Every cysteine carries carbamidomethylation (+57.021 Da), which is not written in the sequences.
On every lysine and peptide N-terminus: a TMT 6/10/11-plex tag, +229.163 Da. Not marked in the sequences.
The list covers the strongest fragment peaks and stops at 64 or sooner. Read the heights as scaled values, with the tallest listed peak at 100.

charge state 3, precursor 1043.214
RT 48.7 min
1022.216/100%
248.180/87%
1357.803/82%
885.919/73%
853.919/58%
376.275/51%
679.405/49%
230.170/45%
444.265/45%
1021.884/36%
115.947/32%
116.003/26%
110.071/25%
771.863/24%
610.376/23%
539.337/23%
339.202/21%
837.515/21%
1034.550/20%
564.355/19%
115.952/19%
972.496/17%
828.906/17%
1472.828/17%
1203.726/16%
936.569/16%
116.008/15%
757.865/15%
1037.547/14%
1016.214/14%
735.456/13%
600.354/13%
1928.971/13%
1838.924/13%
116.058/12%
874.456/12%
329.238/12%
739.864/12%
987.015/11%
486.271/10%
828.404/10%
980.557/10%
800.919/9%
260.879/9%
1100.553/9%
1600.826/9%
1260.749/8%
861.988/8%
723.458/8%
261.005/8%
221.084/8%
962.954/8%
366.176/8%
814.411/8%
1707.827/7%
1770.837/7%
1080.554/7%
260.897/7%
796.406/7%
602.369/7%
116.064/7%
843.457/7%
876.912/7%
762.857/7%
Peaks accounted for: 376.275 [y1 +K]; 539.337 [y2 +Y]; 610.376 [y3 +A]; 723.458 [y4 +L]; 936.569 [y6 +VN]; 1203.726 [y9 +PGL]; 602.369 [y9++]; 1260.749 [y10 +G]; 1357.803 [y11 +P]; 679.405 [y11++]; 1472.828 [y12 +D]; 861.988 [y14++ +HL]; 329.238 [b1 +V]; 444.265 [b2 +D]; 600.354 [b4 +GV]; 843.457 [b6 +GW]; 972.496 [b7 +E]; 1100.553 [b8 +Q]; 771.863 [b12++]; 828.404 [b13++ +L]; 1770.837 [b14 +D]; 885.919 [b14++]; 962.954 [b16++ +PG]; 762.857 [b12-H2O++]; 876.912 [b14-H2O++]; 1021.884 [precursor-CH4SO+++]; 366.176 [internal-HLD]; 110.071 [imm. H]; 230.170 [whole tag]; 828.906 [b13++ isotope]; 1022.216 [precursor-CH4SO+++ isotope]
Possible sequences:
#1 VDGVGWEQGM(ox)THLDPGPGLVNLAYK	99%
Modified residues: oxidation on M10 | Molecular formula: C135[13C]8H221N33[15N]2O41S | Calculated mass: 3126.6214 Da | Order taken from the database: G3-V4, G5-W6, G9-T11, P17-L19, V20-N21

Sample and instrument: The origin of the sample is Oceanidesulfovibrio marinus. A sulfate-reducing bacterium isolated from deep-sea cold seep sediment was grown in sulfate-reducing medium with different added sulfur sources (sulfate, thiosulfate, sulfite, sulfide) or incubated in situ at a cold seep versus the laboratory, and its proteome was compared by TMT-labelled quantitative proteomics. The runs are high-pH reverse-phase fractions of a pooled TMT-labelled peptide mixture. The peptides result from digestion with trypsin. Which instrument and fragmentation? Q Exactive Plus and HCD.